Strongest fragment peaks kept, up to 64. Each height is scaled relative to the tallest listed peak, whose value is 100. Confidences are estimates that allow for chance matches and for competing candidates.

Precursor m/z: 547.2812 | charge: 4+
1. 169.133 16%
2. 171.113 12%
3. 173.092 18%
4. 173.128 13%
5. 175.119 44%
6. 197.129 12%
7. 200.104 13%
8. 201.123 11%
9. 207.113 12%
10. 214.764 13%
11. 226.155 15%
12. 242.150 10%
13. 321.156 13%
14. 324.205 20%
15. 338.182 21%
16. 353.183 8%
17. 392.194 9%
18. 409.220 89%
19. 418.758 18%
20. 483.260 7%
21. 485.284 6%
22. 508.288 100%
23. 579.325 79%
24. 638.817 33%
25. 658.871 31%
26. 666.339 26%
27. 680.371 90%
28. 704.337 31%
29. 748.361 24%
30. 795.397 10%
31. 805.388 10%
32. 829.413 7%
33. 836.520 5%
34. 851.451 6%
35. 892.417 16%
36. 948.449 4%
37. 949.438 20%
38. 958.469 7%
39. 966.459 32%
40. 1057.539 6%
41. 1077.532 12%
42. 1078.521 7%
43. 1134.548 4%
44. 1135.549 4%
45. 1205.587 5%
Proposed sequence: FLRSEDGSGKGAAMVTAVAYR
Reliability: 99%
Modifications: none
Elemental formula: C94H152N28O30S
Mass error: +0.3 ppm
Share of listed intensity explained: 73%
Protein: Hexokinase-2 (Hk2, O08528)
Protein positions: 442-462
Protein's organism: Mus musculus
Observed mass: 2185.096 Da
Ion assignments:
- y4, 508.288
- y6, 680.371
- y3, 409.220
- y5, 579.325
- y1, 175.119
- b13 2+, 638.817
- b14 2+, 704.337
- b6, 748.361
- y2, 338.182
- b9, 949.438
- internal TA, 173.092
- b8, 892.417
- internal GAA, 200.104
- internal VT-CO, 173.128
- y2-NH3, 321.156
- b10, 1077.532
- internal AV, 171.113
- internal VT, 201.123
- internal AVA, 242.150
- b16-H2O 2+, 795.397
- b7, 805.388
- y3-NH3, 392.194
- b12, 1205.587
- b11 iso1, 1135.549
- b11, 1134.548

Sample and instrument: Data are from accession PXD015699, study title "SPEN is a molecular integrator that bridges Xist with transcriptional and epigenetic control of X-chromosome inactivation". The sample analysed here came from Mus musculus. The sample: material: nuclear extract; extract: GFP-trap immunoprecipitate. Proteins were proteolysed with trypsin. Instrument: Q Exactive HF-X; fragmentation: HCD.